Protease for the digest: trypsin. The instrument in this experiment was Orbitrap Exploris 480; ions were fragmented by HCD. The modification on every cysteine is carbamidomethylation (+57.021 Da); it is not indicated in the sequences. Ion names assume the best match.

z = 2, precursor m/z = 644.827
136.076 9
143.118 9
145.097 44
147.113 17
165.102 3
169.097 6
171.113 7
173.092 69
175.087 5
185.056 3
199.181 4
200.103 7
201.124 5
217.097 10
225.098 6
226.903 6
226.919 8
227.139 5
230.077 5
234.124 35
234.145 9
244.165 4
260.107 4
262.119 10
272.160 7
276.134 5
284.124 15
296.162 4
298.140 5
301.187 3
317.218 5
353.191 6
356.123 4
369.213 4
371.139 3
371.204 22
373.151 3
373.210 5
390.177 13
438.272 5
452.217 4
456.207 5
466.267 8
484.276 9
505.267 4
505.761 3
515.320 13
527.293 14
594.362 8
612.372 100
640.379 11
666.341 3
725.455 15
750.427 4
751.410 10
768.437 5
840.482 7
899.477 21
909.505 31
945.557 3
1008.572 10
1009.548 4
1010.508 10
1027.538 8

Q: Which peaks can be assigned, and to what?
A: {"147.113": "y1", "234.145": "y2", "371.204": "y3", "527.293": "y5", "640.379": "y6", "768.437": "y7", "899.477": "y8", "1027.538": "y9", "262.119": "b2", "390.177": "b3", "353.191": "y3-18", "750.427": "y7-18", "751.410": "y7-17", "1010.508": "y9-17", "505.267": "y9-18(2+)", "505.761": "y9-17(2+)", "373.151": "b3-17", "234.124": "a2"}

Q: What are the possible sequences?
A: NFQMQLGVHSK (almost certain, 99%)

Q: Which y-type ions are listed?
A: y1, y2, y3, y5, y6, y7, y8 and y9.

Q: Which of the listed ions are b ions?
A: b2 and b3.